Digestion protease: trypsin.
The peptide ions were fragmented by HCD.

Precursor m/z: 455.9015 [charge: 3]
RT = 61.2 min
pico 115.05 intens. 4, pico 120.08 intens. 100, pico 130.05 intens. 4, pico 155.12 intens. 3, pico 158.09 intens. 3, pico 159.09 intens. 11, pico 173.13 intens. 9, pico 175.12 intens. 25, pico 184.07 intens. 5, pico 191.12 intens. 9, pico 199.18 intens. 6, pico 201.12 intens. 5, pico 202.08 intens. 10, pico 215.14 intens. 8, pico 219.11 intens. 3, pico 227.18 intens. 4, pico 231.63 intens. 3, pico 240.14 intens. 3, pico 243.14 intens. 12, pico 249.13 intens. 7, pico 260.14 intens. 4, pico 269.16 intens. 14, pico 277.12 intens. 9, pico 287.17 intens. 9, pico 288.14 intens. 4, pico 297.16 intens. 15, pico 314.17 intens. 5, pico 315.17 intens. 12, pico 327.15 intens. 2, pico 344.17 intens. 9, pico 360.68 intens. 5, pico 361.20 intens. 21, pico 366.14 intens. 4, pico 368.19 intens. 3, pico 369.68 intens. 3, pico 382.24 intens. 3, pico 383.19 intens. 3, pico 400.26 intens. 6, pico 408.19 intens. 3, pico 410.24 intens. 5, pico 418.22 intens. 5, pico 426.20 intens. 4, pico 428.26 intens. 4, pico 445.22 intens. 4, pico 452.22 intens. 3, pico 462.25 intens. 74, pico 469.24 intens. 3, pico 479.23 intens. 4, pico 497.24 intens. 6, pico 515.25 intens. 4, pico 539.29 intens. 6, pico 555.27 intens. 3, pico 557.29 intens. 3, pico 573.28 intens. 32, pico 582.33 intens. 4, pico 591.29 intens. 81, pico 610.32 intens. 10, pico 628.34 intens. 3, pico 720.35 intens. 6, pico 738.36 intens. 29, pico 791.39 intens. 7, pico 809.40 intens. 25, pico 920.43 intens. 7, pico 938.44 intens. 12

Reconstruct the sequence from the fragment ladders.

The precursor ion at m/z 455.9015 carries charge 3+, so its neutral mass is 1364.683 Da.

y series (read from the C-terminus; start 19.018, water plus a proton):
y1 175.12: +156.10 = R
y2 361.20: +186.08 = W
y3 462.25: +101.05 = T
y4 591.29: +129.04 = E
y5 738.36: +147.07 = F
y6 809.40: +71.04 = A
y7 938.44: +129.04 = E
From the last y ion to the intact peptide (MH+): 427.25 = a gap, left open

b-ion ladder, read starting at the N-terminus, from a single proton (1.007):
b? 115.05: +114.04 = possibly N, or G + G
b? 202.08: +87.03 = S
b? 315.17: +113.09 = L/I
b? 428.26: +113.09 = L/I
b? 557.29: +129.03 = E
b? 628.34: +71.05 = A

The steps fix (114.04 Da)SLLEAFETWR, where a mass stands for residues that they leave open. L stands for leucine or isoleucine, which have the same mass.

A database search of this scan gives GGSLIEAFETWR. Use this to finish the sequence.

114.04 = GG (calculated 114.043)
Its calculated mass is 1364.672 Da, and the precursor gives 1364.683.

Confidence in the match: firm
Fragment matches: 115.05 b2; 120.08 imm. F; 158.09 y1-NH3; 159.09 imm. W; 173.13 int SL-CO; 175.12 y1; 184.07 b3-H2O; 191.12 int AF-CO; 199.18 int LI-CO; 201.12 int SL; 202.08 b3; 215.14 int IE-CO; 219.11 int AF; 227.18 int LI; 231.63 y3^2; 243.14 int IE; 249.13 int FE-CO; 260.14 int TW-CO; 277.12 int FE; 287.17 a4; 288.14 int TW; 297.16 b4-H2O; 314.17 int IEA; 315.17 b4; 344.17 y2-NH3; 360.68 y5-H2O^2; 361.20 y2; 369.68 y5^2; 400.26 a5; 410.24 b5-H2O; 428.26 b5; 445.22 y3-NH3; 462.25 y3; 539.29 b6-H2O; 557.29 b6; 573.28 y4-H2O; 591.29 y4; 610.32 b7-H2O; 628.34 b7; 720.35 y5-H2O; 738.36 y5; 791.39 y6-H2O; 809.40 y6; 920.43 y7-H2O; 938.44 y7